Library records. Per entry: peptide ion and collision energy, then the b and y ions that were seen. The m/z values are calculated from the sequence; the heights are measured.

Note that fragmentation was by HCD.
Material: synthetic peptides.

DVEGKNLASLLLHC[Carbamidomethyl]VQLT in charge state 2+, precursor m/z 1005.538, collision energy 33
- 120.066 | 10 y1
- 215.103 | 53 b2
- 233.150 | 5 y2
- 344.145 | 25 b3
- 361.208 | 17 y3
- 401.167 | 16 b4
- 460.277 | 3 y4
- 514.275 | 4 b10^2
- 529.262 | 18 b5
- 570.817 | 6 b11^2
- 620.307 | 12 y5
- 627.359 | 3 b12^2
- 643.305 | 40 b6
- 695.888 | 41 b13^2
- 756.389 | 40 b7
- 757.366 | 76 y6
- 775.903 | 66 b14^2
- 805.458 | 5 y14^2
- 825.438 | 48 b15^2
- 827.426 | 22 b8
- 833.969 | 40 y15^2
- 870.450 | 27 y7
- 889.467 | 100 b16^2
- 898.490 | 10 y16^2
- 914.458 | 9 b9
- 946.009 | 41 b17^2
- 948.025 | 6 y17^2
- 983.534 | 23 y8
- 1027.542 | 15 b10
- 1096.618 | 11 y9
- 1140.626 | 17 b11
- 1183.650 | 26 y10
- 1253.710 | 22 b12
- 1254.688 | 38 y11
- 1367.771 | 10 y12
- 1390.769 | 13 b13
- 1481.814 | 11 y13

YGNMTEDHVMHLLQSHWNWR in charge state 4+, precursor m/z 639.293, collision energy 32
- 175.119 | 30 y1
- 221.092 | 63 b2
- 335.135 | 55 b3
- 361.198 | 9 y2
- 399.693 | 18 y5^2
- 443.209 | 12 y6^2
- 459.571 | 6 y10^3
- 466.175 | 5 b4
- 475.241 | 29 y3
- 507.239 | 10 y7^2
- 536.273 | 4 y12^3
- 563.781 | 25 y8^2
- 581.960 | 28 y13^3
- 620.323 | 41 y9^2
- 661.320 | 72 y4
- 663.316 | 24 y15^3
- 688.852 | 35 y10^2
- 696.999 | 76 y16^3
- 740.679 | 48 y17^3
- 754.372 | 50 y11^2
- 771.347 | 6 b13^2
- 778.693 | 26 y18^3
- 797.701 | 66 y19^3
- 798.379 | 100 y5
- 803.907 | 32 y12^2
- 872.436 | 26 y13^2
- 885.411 | 62 y6
- 929.950 | 24 y14^2
- 994.471 | 26 y15^2
- 1013.470 | 55 y7
- 1044.995 | 35 y16^2
- 1110.515 | 10 y17^2
- 1126.554 | 42 y8
- 1239.638 | 13 y9
- 1507.738 | 5 y11

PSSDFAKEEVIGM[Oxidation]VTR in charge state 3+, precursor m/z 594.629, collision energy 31
- 175.119 | 22 y1
- 185.092 | 42 b2
- 272.124 | 5 b3
- 276.167 | 15 y2
- 346.692 | 6 y6^2
- 375.235 | 13 y3
- 387.151 | 26 b4
- 431.701 | 11 b8^2
- 496.222 | 16 b9^2
- 522.270 | 11 y4
- 534.219 | 10 b5
- 545.756 | 15 b10^2
- 579.292 | 100 y5
- 589.316 | 28 y10^2
- 602.298 | 5 b11^2
- 605.257 | 24 b6
- 692.376 | 55 y6
- 733.352 | 11 b7
- 791.444 | 21 y7
- 799.398 | 7 y14^2
- 804.385 | 8 b15^2
- 842.914 | 8 y15^2
- 920.487 | 15 y8
- 991.437 | 12 b9
- 1049.530 | 15 y9
- 1090.505 | 12 b10

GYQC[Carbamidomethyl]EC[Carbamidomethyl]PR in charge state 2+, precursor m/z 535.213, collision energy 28
- 175.119 | 3 y1
- 221.092 | 28 b2
- 272.172 | 36 y2
- 349.151 | 14 b3
- 361.141 | 2 y5^2
- 425.171 | 46 y6^2
- 432.202 | 29 y3
- 506.702 | 7 y7^2
- 509.181 | 5 b4
- 561.245 | 32 y4
- 638.224 | 2 b5
- 721.276 | 100 y5
- 798.255 | 2 b6
- 849.334 | 51 y6

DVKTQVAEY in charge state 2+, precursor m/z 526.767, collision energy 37
- 182.081 | 100 y1
- 215.103 | 8 b2
- 286.656 | 5 b5^2
- 311.124 | 3 y2
- 336.190 | 1 b6^2
- 343.198 | 7 b3
- 382.161 | 1 y3
- 436.230 | 1 b8^2
- 444.245 | 8 b4
- 469.253 | 1 y8^2
- 572.304 | 38 b5
- 609.288 | 1 y5
- 671.372 | 17 b6
- 742.409 | 7 b7
- 838.430 | 4 y7
- 871.452 | 2 b8

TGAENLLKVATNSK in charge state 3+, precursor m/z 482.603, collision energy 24
- 147.113 | 2 y1
- 159.076 | 18 b2
- 230.114 | 4 b3
- 234.145 | 1 y2
- 310.174 | 1 y6^2
- 348.188 | 1 y3
- 359.156 | 1 b4
- 374.222 | 3 y7^2
- 414.235 | 1 b8^2
- 430.764 | 1 y8^2
- 449.235 | 4 y4
- 463.769 | 1 b9^2
- 487.306 | 2 y9^2
- 499.287 | 1 b10^2
- 520.273 | 8 y5
- 544.327 | 9 y10^2
- 586.283 | 2 b6
- 608.848 | 24 y11^2
- 619.341 | 10 y6
- 644.367 | 67 y12^2
- 672.878 | 100 y13^2
- 699.367 | 2 b7
- 747.436 | 5 y7
- 860.520 | 2 y8

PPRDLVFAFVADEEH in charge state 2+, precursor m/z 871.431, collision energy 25
- 156.077 | 100 y1
- 285.119 | 29 y2
- 351.214 | 5 b3
- 414.162 | 33 y3
- 466.241 | 9 b4
- 522.287 | 6 b9^2
- 529.189 | 20 y4
- 571.821 | 4 b10^2
- 579.325 | 3 b5
- 600.226 | 34 y5
- 607.340 | 2 b11^2
- 664.854 | 16 b12^2
- 678.393 | 19 b6
- 699.294 | 20 y6
- 729.375 | 12 b13^2
- 774.378 | 20 y13^2
- 793.896 | 50 b14^2
- 822.904 | 20 y14^2
- 825.462 | 13 b7
- 846.363 | 14 y7
- 896.499 | 16 b8
- 917.400 | 10 y8
- 1043.567 | 19 b9
- 1064.468 | 12 y9
- 1142.636 | 25 b10
- 1163.537 | 2 y10
- 1213.673 | 16 b11
- 1276.621 | 5 y11
- 1328.700 | 32 b12
- 1391.648 | 3 y12
- 1457.742 | 20 b13
- 1586.785 | 47 b14

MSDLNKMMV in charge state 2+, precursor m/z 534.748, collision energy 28
- 118.086 | 43 y1
- 219.080 | 36 b2
- 249.127 | 29 y2
- 334.107 | 33 b3
- 410.688 | 6 b7^2
- 447.191 | 5 b4
- 508.262 | 14 y4
- 561.234 | 10 b5
- 622.305 | 27 y5
- 689.329 | 44 b6
- 735.389 | 15 y6
- 820.369 | 100 b7
- 850.416 | 41 y7
- 937.448 | 71 y8
- 951.410 | 27 b8

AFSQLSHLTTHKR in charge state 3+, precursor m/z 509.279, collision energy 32
- 175.119 | 11 y1
- 219.113 | 11 b2
- 440.273 | 5 y3
- 446.759 | 7 y7^2
- 490.275 | 16 y8^2
- 541.320 | 3 y4
- 546.817 | 18 y9^2
- 610.847 | 6 y10^2
- 642.368 | 16 y5
- 654.363 | 100 y11^2
- 727.897 | 8 y12^2
- 755.452 | 14 y6
- 892.511 | 6 y7
- 979.543 | 7 y8
- 1092.627 | 6 y9

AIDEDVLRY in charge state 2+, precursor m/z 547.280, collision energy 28
- 182.081 | 100 y1
- 185.128 | 14 b2
- 300.155 | 6 b3
- 338.182 | 4 y2
- 451.266 | 5 y3
- 456.743 | 5 b8^2
- 511.761 | 4 y8^2
- 550.335 | 4 y4
- 665.362 | 9 y5
- 794.404 | 10 y6
- 909.431 | 64 y7
- 912.479 | 30 b8

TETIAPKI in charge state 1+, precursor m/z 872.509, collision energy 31
- 231.098 | 12 b2
- 260.197 | 17 y2
- 332.145 | 28 b3
- 357.250 | 100 y3
- 428.287 | 31 y4
- 445.229 | 10 b4
- 516.266 | 8 b5
- 541.371 | 4 y5
- 642.419 | 7 y6

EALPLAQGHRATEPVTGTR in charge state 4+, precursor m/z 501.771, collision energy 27
- 175.119 | 3 y1
- 201.087 | 7 b2
- 217.622 | 5 y4^2
- 276.167 | 2 y2
- 314.171 | 2 b3
- 315.682 | 8 y6^2
- 333.188 | 11 y3
- 427.893 | 2 y12^3
- 434.236 | 59 y4
- 470.580 | 2 y13^3
- 494.259 | 5 y14^3
- 531.953 | 6 y15^3
- 533.304 | 3 y5
- 564.304 | 100 y16^3
- 601.999 | 8 y17^3
- 610.655 | 2 b18^3
- 612.826 | 2 y11^2
- 625.678 | 1 y18^3
- 630.357 | 8 y6
- 641.337 | 9 y12^2
- 687.860 | 3 b13^2
- 705.366 | 6 y13^2
- 740.884 | 24 y14^2
- 797.426 | 6 y15^2
- 845.953 | 3 y16^2